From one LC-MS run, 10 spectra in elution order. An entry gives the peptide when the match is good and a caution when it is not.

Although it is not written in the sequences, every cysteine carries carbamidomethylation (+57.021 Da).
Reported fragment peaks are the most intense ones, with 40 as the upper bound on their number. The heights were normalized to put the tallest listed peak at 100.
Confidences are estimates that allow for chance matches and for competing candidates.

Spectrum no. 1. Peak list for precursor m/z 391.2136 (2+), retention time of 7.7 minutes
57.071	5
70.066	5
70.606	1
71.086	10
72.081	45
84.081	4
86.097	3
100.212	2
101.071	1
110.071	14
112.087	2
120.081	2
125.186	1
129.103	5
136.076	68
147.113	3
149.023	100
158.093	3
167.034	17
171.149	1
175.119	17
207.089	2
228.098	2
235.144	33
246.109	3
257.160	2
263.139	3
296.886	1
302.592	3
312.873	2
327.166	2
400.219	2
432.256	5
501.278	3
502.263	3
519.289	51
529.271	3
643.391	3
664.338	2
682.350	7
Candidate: VYSGTVR
Probability: 0.98
Also possible: none in contention
Assigned peaks:
57.071	5	?
70.066	5	?
70.606	1	?
71.086	10	?
72.081	45	imm(V)
84.081	4	?
86.097	3	?
100.212	2	?
101.071	1	?
110.071	14	?
112.087	2	imm(R-NH3)
120.081	2	?
125.186	1	?
129.103	5	?
136.076	68	imm(Y)
147.113	3	?
149.023	100	?
158.093	3	y(1)-NH3
167.034	17	?
171.149	1	?
175.119	17	y(1)
207.089	2	?
228.098	2	internal-SGT-H2O
235.144	33	a(2)
246.109	3	internal-SGT
257.160	2	y(2)-NH3
263.139	3	b(2)
296.886	1	?
302.592	3	?
312.873	2	?
327.166	2	?
400.219	2	?
432.256	5	y(4)
501.278	3	y(5)-H2O
502.263	3	y(5)-NH3
519.289	51	y(5)
529.271	3	?
643.391	3	?
664.338	2	y(6)-H2O
682.350	7	y(6)

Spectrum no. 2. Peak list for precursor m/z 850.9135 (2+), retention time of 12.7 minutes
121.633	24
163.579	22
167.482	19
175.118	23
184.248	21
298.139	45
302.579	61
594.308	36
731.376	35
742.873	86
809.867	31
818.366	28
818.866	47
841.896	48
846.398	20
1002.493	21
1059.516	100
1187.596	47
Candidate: ESPAEKGGVDGVTNGGAR
Probability: 0.90
Also possible: none in contention
Assigned peaks:
121.633	24	?
163.579	22	?
167.482	19	?
175.118	23	y(1)
184.248	21	?
298.139	45	internal-PAE
302.579	61	?
594.308	36	y(13)++
731.376	35	y(8)
742.873	86	y(16)++
809.867	31	?
818.366	28	?
818.866	47	?
841.896	48	prec-H2O++
846.398	20	y(9)
1002.493	21	y(11)
1059.516	100	y(12)
1187.596	47	y(13)

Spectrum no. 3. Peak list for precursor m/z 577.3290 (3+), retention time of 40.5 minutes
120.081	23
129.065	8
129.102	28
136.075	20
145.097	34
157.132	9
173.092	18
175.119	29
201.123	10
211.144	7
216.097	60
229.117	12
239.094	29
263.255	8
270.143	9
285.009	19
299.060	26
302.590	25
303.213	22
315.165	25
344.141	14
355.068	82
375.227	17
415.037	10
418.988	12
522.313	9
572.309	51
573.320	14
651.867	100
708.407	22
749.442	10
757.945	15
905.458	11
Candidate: TNVIPIVEDARHPLR
Probability: 0.90
Also possible: none in contention
Assigned peaks:
120.081	23	?
129.065	8	?
129.102	28	?
136.075	20	?
145.097	34	?
157.132	9	?
173.092	18	?
175.119	29	y(1)
201.123	10	?
211.144	7	?
216.097	60	b(2)
229.117	12	?
239.094	29	?
263.255	8	?
270.143	9	?
285.009	19	?
299.060	26	?
302.590	25	?
303.213	22	?
315.165	25	b(3)
344.141	14	internal-VED
355.068	82	?
375.227	17	y(6)++
415.037	10	?
418.988	12	?
522.313	9	y(4)
572.309	51	?
573.320	14	?
651.867	100	y(11)++
708.407	22	y(12)++
749.442	10	y(6)
757.945	15	y(13)++
905.458	11	?

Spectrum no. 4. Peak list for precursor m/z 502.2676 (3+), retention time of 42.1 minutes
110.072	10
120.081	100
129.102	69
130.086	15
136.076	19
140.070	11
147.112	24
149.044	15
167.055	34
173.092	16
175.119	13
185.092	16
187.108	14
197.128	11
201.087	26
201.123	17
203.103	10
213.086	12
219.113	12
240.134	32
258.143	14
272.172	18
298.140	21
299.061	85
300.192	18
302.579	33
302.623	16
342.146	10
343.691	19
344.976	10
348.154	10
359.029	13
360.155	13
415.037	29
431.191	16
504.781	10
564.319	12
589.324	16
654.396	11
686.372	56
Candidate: ETFAEKLPAEIEK
Probability: 0.90
Also possible: none in contention
Assigned peaks:
110.072	10	?
120.081	100	imm(F)
129.102	69	y(1)-H2O
130.086	15	y(1)-NH3
136.076	19	?
140.070	11	?
147.112	24	y(1)
149.044	15	?
167.055	34	?
173.092	16	?
175.119	13	?
185.092	16	?
187.108	14	?
197.128	11	?
201.087	26	?
201.123	17	?
203.103	10	a(2)
213.086	12	b(2)-H2O
219.113	12	?
240.134	32	?
258.143	14	y(2)-H2O
272.172	18	?
298.140	21	internal-PAE
299.061	85	?
300.192	18	?
302.579	33	?
302.623	16	?
342.146	10	?
343.691	19	y(6)++
344.976	10	?
348.154	10	internal-FAE
359.029	13	?
360.155	13	b(3)-H2O
415.037	29	?
431.191	16	b(4)-H2O
504.781	10	?
564.319	12	y(10)++
589.324	16	y(5)
654.396	11	?
686.372	56	y(6)

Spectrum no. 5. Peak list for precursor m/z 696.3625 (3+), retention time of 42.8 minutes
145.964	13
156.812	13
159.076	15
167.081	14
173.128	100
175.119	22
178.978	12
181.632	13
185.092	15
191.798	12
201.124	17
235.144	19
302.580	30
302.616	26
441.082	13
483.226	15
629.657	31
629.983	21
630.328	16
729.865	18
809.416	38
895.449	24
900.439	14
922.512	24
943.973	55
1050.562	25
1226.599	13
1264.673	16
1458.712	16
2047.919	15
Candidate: SLPSMLGHDVQINTQYKR
Probability: 0.90
Also possible: none in contention
Assigned peaks:
145.964	13	?
156.812	13	?
159.076	15	?
167.081	14	internal-PS-H2O
173.128	100	a(2)
175.119	22	y(1)
178.978	12	?
181.632	13	?
185.092	15	internal-PS
191.798	12	?
201.124	17	b(2)
235.144	19	?
302.580	30	?
302.616	26	?
441.082	13	?
483.226	15	?
629.657	31	y(16)+++
629.983	21	?
630.328	16	?
729.865	18	y(12)++
809.416	38	y(6)
895.449	24	y(15)++
900.439	14	?
922.512	24	y(7)
943.973	55	y(16)++
1050.562	25	y(8)
1226.599	13	?
1264.673	16	y(10)
1458.712	16	y(12)
2047.919	15	?

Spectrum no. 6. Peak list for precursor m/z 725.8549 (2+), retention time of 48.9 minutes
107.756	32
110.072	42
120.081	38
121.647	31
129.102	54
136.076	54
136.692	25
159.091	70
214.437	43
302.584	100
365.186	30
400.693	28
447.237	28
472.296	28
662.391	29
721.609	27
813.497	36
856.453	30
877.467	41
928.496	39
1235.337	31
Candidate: AGGSWDSQLALAM(+15.99)K
Probability: 0.60
Also possible: none in contention
Assigned peaks:
107.756	32	?
110.072	42	?
120.081	38	?
121.647	31	?
129.102	54	y(1)-H2O
136.076	54	?
136.692	25	?
159.091	70	imm(W)
214.437	43	?
302.584	100	?
365.186	30	y(3)
400.693	28	?
447.237	28	?
472.296	28	?
662.391	29	y(6)
721.609	27	?
813.497	36	?
856.453	30	?
877.467	41	y(8)
928.496	39	?
1235.337	31	?

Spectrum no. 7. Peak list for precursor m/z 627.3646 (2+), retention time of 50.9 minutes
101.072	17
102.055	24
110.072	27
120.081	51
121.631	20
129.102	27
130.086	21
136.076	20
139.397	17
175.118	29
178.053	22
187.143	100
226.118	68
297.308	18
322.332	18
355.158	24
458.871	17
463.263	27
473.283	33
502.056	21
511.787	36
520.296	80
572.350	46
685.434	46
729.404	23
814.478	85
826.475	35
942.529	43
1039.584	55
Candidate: TLPQELVINAR
Probability: 0.99
Also possible: none in contention
Assigned peaks:
101.072	17	imm(Q)
102.055	24	imm(E)
110.072	27	?
120.081	51	?
121.631	20	?
129.102	27	?
130.086	21	?
136.076	20	?
139.397	17	?
175.118	29	y(1)
178.053	22	?
187.143	100	a(2)
226.118	68	internal-PQ
297.308	18	?
322.332	18	?
355.158	24	internal-PQE
458.871	17	?
463.263	27	y(8)-NH3++
473.283	33	y(4)
502.056	21	?
511.787	36	y(9)-NH3++
520.296	80	y(9)++
572.350	46	y(5)
685.434	46	y(6)
729.404	23	?
814.478	85	y(7)
826.475	35	?
942.529	43	y(8)
1039.584	55	y(9)

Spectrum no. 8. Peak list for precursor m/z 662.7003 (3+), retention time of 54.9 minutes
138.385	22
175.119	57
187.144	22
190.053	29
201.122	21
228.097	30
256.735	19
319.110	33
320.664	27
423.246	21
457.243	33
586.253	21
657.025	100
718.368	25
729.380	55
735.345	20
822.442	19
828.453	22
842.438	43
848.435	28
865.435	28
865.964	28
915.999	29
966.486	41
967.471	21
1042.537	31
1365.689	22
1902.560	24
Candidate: RVSGGNSALAEVVNSLTRR
Probability: 0.90
Also possible: none in contention
Assigned peaks:
138.385	22	?
175.119	57	y(1)
187.144	22	?
190.053	29	?
201.122	21	internal-SL
228.097	30	?
256.735	19	?
319.110	33	?
320.664	27	b(7)-H2O++
423.246	21	y(7)++
457.243	33	b(5)
586.253	21	?
657.025	100	prec-NH3+++
718.368	25	?
729.380	55	?
735.345	20	?
822.442	19	y(16)++
828.453	22	b(17)++
842.438	43	b(9)
848.435	28	?
865.435	28	?
865.964	28	y(17)++
915.999	29	?
966.486	41	?
967.471	21	?
1042.537	31	b(11)
1365.689	22	?
1902.560	24	?

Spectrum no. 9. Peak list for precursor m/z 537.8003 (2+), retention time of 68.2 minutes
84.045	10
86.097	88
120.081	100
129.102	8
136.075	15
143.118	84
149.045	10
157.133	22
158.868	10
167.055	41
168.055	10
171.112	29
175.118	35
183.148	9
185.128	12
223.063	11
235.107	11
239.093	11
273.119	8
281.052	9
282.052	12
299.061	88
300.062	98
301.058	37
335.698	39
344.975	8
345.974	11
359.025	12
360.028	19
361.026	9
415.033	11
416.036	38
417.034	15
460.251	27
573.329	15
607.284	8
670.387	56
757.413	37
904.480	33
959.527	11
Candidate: GIFSPLGLDR
Probability: 0.99
Also possible: none in contention
Assigned peaks:
84.045	10	?
86.097	88	imm(L/I)
120.081	100	imm(F)
129.102	8	?
136.075	15	?
143.118	84	a(2)
149.045	10	?
157.133	22	?
158.868	10	?
167.055	41	?
168.055	10	?
171.112	29	b(2)
175.118	35	y(1)
183.148	9	?
185.128	12	?
223.063	11	?
235.107	11	internal-FS
239.093	11	?
273.119	8	y(2)-NH3
281.052	9	?
282.052	12	?
299.061	88	?
300.062	98	?
301.058	37	?
335.698	39	y(6)++
344.975	8	?
345.974	11	?
359.025	12	?
360.028	19	?
361.026	9	?
415.033	11	?
416.036	38	?
417.034	15	?
460.251	27	y(4)
573.329	15	y(5)
607.284	8	?
670.387	56	y(6)
757.413	37	y(7)
904.480	33	y(8)
959.527	11	?

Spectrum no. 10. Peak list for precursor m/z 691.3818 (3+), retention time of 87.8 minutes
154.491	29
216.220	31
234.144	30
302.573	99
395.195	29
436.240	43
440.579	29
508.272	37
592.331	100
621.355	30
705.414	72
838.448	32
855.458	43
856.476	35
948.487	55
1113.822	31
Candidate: GVPPEAILSFINELGVTTSK
Probability: 0.90
Also possible: none in contention
Assigned peaks:
154.491	29	?
216.220	31	?
234.144	30	y(2)
302.573	99	?
395.195	29	internal-PPEA
436.240	43	y(4)
440.579	29	?
508.272	37	?
592.331	100	y(6)
621.355	30	?
705.414	72	y(7)
838.448	32	?
855.458	43	?
856.476	35	?
948.487	55	?
1113.822	31	?

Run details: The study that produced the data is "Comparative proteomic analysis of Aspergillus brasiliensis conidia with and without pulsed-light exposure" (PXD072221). Sample from Aspergillus brasiliensis CBS 101740. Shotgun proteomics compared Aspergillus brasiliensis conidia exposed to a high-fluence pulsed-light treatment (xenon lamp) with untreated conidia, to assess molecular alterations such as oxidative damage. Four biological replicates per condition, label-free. Sample details: strain: CBS 101740; material: conidia; treatment: untreated control; dose: 0 J/cm2. Proteolysis was carried out with trypsin. The instrument was Q Exactive HF.